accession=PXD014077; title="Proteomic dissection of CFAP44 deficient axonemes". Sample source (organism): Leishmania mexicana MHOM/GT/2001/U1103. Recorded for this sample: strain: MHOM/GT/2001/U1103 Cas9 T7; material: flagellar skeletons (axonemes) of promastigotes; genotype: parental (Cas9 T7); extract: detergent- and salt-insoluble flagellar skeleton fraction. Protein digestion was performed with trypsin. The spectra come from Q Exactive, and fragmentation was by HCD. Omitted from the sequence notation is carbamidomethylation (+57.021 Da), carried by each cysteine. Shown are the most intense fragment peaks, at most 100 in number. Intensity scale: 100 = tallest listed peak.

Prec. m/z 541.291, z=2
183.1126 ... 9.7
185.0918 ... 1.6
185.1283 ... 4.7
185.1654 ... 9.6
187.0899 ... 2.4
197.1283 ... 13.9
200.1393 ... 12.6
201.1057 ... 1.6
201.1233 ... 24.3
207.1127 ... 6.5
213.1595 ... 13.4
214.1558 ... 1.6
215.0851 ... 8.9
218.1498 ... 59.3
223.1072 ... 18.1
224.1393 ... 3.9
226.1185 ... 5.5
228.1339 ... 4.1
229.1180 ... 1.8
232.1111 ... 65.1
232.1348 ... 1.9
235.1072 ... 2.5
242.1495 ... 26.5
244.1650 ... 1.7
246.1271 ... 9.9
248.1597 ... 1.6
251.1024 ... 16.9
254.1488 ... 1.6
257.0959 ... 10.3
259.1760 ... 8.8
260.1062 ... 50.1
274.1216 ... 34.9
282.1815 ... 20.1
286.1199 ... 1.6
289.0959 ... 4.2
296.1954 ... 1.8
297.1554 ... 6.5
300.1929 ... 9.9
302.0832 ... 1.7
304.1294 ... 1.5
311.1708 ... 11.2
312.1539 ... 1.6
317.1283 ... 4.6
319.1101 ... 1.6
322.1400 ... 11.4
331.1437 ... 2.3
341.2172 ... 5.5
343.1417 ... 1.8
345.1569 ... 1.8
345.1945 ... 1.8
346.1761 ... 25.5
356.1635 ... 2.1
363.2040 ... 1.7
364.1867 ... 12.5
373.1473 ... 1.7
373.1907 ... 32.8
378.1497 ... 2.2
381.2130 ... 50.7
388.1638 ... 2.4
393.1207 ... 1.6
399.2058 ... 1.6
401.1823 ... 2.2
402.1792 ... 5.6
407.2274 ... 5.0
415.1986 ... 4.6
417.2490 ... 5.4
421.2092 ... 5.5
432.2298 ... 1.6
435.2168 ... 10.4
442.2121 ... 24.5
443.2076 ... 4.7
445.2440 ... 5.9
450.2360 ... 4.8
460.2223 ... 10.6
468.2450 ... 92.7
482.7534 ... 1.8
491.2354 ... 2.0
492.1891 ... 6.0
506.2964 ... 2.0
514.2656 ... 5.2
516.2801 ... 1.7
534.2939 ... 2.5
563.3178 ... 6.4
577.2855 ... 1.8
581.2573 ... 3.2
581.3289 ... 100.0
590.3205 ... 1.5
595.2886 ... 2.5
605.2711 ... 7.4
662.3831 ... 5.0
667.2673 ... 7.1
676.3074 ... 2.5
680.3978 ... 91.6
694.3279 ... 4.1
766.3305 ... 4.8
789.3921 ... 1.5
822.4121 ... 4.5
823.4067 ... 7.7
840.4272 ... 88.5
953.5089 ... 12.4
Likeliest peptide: GALCVLSYAK - 99%
Modifications: only the fixed ones | Elemental formula: C48H80N12O14S | Calculated mass: 1080.5638 Da | Explained intensity: 77% | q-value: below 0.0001 | Neutral mass: 1080.567 Da | Stretches of unproven order: G1-A2, A9-K10
Annotated peaks:
| m/z | ion |
|---|---|
| 185.13 | internal AL |
| 185.17 | internal VL-CO |
| 200.14 | y2-H2O |
| 201.12 | y2-NH3 |
| 207.11 | internal YA-CO |
| 213.16 | internal VL |
| 214.16 | a3 |
| 218.15 | y2 |
| 223.11 | internal SY-CO |
| 224.14 | b3-H2O |
| 232.11 | internal CV-CO |
| 235.11 | internal YA |
| 242.15 | b3 |
| 246.13 | internal LC-CO |
| 251.10 | internal SY |
| 260.11 | internal CV |
| 274.12 | internal LC |
| 282.18 | internal VLS-H2O |
| 300.19 | internal VLS |
| 304.13 | internal SYA-H2O |
| 322.14 | internal SYA |
| 345.16 | internal ALC |
| 363.20 | y3-H2O |
| 364.19 | y3-NH3 |
| 373.19 | internal LCV |
| 381.21 | y3 |
| 402.18 | b4 |
| 450.24 | y4-H2O |
| 460.22 | internal CVLS |
| 468.25 | y4 |
| 563.32 | y5-H2O |
| 581.33 | y5 |
| 662.38 | y6-H2O |
| 680.40 | y6 |
| 822.41 | y7-H2O |
| 823.41 | y7-NH3 |
| 840.43 | y7 |
| 953.51 | y8 |